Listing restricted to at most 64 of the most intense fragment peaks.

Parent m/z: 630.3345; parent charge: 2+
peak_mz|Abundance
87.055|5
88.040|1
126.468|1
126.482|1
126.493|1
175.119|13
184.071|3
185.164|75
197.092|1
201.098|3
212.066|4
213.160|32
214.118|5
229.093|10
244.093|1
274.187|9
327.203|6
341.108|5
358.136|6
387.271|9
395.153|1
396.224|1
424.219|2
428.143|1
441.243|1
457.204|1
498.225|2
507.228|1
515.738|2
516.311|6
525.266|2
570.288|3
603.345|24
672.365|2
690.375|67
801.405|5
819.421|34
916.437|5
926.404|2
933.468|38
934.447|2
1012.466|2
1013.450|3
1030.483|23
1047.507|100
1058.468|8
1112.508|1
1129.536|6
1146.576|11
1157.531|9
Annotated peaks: 87.055 (immonium N), 175.119 (y1), 185.164 (a2), 201.098 (int(NN-CO)), 213.160 (b2), 214.118 (int(VN)), 229.093 (int(NN)), 244.093 (int(NE)), 274.187 (y2), 327.203 (b3), 358.136 (int(NNE)), 387.271 (y3), 424.219 (b4-NH3), 441.243 (b4), 457.204 (int(VNNE)), 516.311 (y4), 570.288 (b5), 603.345 (y5), 672.365 (y6-H2O), 690.375 (y6), 801.405 (y7-H2O), 819.421 (y7), 916.437 (y8-NH3), 933.468 (y8), 1030.483 (y9-NH3), 1047.507 (y9), 1146.576 (y10)
Leading candidate: IVNNESSEIVR, probability 99%
Mods: none
Chemical formula: C52H90N16O20
Theoretical neutral mass: 1258.6517 Da
Precursor error: +2.2 ppm
Matched intensity: 89%
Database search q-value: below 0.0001
Protein match: Glutathione S-transferase omega-like 2 (SMACR_01776, A0A8S9A670)
Species: Sordaria macrospora
Measured neutral mass: 1258.654 Da

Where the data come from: In terms of species, the sample is from Sordaria macrospora. Conditions of this sample: strain: R19027 (wild type); genotype: wild type; genome: PRJNA391581; material: mycelium; time: 7 days; medium: BMM liquid medium; method: trypsin digestion, pH 8. Protein digestion was performed with trypsin.